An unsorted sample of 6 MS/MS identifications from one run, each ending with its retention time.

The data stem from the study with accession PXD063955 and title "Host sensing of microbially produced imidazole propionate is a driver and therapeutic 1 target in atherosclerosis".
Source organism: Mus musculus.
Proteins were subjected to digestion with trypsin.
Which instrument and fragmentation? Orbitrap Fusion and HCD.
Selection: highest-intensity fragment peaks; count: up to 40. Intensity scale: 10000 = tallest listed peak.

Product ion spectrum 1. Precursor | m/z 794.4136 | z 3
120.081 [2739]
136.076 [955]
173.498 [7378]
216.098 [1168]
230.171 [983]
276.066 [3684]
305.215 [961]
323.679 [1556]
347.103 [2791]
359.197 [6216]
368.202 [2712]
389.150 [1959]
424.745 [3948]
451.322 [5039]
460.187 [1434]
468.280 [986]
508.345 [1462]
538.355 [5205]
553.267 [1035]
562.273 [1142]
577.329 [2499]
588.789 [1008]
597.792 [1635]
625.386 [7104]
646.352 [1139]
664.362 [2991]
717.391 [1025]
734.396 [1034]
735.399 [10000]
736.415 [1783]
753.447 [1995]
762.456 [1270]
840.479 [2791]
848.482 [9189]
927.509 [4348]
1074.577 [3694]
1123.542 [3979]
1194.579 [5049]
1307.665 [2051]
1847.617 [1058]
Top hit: [TMTpro]-SGQSALC[Carbamidomethyl]DALFSSQSSK[TMTpro], near certain, 99%
Interpreted peaks:
  120.08 immonium F
  216.10 int. QS
  276.07 int. C[Carbamidomethyl]D
  305.22 tag ion
  347.10 int. C[Carbamidomethyl]DA
  389.15 int. LC[Carbamidomethyl]D
  451.32 y1+
  460.19 int. ALC[Carbamidomethyl]D
  538.36 y2+
  577.33 b3+
  625.39 y3+
  646.35 b4-H2O+
  664.36 b4+
  717.39 b5-H2O+
  735.40 b5+
  736.42 y4-NH3+
  753.45 y4+
  840.48 y5+
  848.48 b6+
  927.51 y6+
  1074.58 y7+
  1123.54 b8+
  1194.58 b9+
  1307.67 b10+
Recorded at 161.7 min

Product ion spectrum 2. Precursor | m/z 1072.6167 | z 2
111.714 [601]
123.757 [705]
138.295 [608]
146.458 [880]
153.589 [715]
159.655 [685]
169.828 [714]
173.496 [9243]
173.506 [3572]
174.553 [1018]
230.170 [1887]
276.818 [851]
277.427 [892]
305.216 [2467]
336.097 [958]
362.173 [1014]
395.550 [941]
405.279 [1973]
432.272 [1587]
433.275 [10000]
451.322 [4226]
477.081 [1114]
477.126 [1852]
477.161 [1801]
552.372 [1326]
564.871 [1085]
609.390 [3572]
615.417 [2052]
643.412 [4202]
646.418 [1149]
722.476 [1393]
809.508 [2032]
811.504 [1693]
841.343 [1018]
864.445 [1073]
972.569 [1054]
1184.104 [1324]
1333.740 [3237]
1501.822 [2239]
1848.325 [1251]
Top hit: [TMTpro]-QPLPAPYTYSIGTK[TMTpro], near certain, 99%
Interpreted peaks:
  305.22 tag ion
  362.17 int. PYT
  405.28 a1+
  433.28 b1+
  451.32 y1+
  552.37 y2+
  609.39 y3+
  615.42 a3+
  643.41 b3+
  722.48 y4+
  809.51 y5+
  811.50 b5+
  972.57 y6+
  1333.74 y9+
  1501.82 y11+
Recorded at 171.0 min

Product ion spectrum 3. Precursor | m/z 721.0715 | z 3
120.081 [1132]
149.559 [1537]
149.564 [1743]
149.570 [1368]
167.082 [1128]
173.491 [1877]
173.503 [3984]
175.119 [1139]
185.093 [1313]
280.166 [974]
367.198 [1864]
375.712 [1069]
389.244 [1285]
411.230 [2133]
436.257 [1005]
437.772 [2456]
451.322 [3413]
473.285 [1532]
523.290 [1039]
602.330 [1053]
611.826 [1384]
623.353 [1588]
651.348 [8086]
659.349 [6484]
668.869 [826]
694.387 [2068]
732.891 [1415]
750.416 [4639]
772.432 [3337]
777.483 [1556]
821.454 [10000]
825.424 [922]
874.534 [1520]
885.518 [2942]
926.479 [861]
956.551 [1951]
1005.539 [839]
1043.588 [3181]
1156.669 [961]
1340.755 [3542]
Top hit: [TMTpro]-MSQVAPSLSALIGEAVGAR, near certain, 99%
Interpreted peaks:
  167.08 int. PS-H2O
  175.12 y1+
  185.09 int. PS
  436.26 b1+
  473.29 y5+
  523.29 b2+
  602.33 y6+
  623.35 a3+
  651.35 b3+
  659.35 y7+
  750.42 b4+
  772.43 y8+
  821.45 b5+
  885.52 y9+
  956.55 y10+
  1005.54 b7+
  1043.59 y11+
  1156.67 y12+
  1340.76 y14+
Recorded at 307.8 min

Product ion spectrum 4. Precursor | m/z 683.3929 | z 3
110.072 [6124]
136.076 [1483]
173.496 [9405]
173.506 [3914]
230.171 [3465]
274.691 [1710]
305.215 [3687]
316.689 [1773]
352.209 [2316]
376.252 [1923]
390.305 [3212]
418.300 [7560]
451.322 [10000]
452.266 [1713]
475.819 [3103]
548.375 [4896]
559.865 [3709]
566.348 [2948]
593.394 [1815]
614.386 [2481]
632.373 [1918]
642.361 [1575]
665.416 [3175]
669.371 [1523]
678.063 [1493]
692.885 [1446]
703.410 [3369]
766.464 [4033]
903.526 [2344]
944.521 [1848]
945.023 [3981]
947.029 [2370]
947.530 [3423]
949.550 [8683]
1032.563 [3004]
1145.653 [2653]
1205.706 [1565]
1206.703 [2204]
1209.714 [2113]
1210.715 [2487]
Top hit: [TMTpro]-AQQALSELHTVDK[TMTpro], near certain, 99%
Interpreted peaks:
  110.07 immonium H
  305.22 tag ion
  376.25 b1+
  451.32 y1+
  452.27 y5++
  566.35 y2+
  632.37 b3+
  665.42 y3+
  703.41 b4+
  766.46 y4+
  903.53 b6+
  1032.56 b7+
  1145.65 b8+
Recorded at 107.9 min

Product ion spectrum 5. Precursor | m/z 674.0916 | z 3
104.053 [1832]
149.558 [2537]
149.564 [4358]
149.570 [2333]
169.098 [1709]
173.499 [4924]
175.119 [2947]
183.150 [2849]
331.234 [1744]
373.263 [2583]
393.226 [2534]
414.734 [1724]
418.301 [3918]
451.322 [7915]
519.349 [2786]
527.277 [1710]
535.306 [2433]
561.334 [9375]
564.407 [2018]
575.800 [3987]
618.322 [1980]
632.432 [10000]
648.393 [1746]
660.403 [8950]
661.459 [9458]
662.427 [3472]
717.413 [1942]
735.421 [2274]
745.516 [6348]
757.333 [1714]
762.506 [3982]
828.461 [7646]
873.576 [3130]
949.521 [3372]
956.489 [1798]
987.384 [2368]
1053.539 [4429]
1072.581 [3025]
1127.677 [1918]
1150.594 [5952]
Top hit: [TMTpro]-ITILQNASITPIK[TMTpro], near certain, 99%
Interpreted peaks:
  331.23 y3++
  418.30 b1+
  451.32 y1+
  519.35 b2+
  564.41 y2+
  632.43 b3+
  661.46 y3+
  745.52 b4+
  762.51 y4+
  873.58 b5+
  1127.68 b8-H2O+
Recorded at 240.3 min

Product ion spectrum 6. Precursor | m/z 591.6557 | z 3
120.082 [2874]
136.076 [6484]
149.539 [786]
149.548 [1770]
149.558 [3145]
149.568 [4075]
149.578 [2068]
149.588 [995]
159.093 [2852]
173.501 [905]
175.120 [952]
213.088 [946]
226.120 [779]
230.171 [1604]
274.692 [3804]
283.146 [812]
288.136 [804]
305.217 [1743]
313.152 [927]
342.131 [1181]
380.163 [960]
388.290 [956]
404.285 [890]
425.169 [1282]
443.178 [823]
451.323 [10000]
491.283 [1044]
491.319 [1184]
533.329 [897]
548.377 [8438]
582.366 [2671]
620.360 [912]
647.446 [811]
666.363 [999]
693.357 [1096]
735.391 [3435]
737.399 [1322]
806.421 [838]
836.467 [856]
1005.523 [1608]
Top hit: [TMTpro]-SVEDAQAWMK[TMTpro], near certain, 98%
Interpreted peaks:
  159.09 immonium W
  305.22 tag ion
  451.32 y1+
  491.32 b2+
  582.37 y2+
  620.36 b3+
  735.39 b4+
  806.42 b5+
  1005.52 b7+
Recorded at 140.5 min